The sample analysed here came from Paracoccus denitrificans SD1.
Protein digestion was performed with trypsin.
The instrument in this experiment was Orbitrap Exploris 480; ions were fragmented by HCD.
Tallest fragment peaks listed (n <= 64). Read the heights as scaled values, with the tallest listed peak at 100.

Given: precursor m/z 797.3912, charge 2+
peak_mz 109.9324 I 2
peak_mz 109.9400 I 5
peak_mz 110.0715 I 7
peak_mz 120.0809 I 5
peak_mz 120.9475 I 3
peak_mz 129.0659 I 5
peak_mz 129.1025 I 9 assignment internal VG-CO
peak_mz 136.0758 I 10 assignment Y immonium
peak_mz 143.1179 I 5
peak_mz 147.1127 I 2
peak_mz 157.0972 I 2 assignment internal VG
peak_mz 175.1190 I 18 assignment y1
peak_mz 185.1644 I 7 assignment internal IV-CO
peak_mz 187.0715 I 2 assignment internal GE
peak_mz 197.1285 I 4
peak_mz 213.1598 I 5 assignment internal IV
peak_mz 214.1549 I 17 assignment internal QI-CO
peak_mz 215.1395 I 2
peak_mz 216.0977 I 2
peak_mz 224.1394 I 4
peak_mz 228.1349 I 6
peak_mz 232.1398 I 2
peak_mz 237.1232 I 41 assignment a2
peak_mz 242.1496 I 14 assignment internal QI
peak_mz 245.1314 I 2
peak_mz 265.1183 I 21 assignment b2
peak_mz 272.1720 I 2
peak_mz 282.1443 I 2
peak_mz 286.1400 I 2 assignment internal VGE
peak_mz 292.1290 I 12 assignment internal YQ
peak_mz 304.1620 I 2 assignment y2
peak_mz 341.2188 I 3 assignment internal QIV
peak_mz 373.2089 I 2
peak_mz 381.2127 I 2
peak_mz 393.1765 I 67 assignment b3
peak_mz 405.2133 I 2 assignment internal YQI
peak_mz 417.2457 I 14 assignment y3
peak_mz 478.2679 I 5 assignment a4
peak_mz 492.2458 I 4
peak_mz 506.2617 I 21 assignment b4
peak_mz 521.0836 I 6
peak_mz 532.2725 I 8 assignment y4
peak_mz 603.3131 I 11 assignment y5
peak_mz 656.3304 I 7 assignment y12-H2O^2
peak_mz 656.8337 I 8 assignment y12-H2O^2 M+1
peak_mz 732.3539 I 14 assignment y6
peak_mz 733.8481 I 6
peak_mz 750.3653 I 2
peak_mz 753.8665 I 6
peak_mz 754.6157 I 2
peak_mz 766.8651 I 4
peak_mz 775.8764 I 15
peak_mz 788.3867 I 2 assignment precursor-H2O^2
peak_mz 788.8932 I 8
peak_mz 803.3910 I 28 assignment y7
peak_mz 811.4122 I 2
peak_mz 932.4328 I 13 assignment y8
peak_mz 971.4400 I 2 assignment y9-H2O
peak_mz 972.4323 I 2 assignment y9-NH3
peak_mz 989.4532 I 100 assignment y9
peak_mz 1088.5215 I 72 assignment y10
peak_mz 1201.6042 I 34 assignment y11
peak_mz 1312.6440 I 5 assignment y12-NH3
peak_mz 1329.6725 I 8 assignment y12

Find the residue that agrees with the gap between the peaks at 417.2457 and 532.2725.
Delta = 115.0268; match: aspartate (D) (residue mass 115.0269).

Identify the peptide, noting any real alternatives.
- TYQIVGEAEADLER: 0.99

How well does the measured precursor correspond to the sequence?
m/z (calc) = 797.3914; error = -0.2 ppm.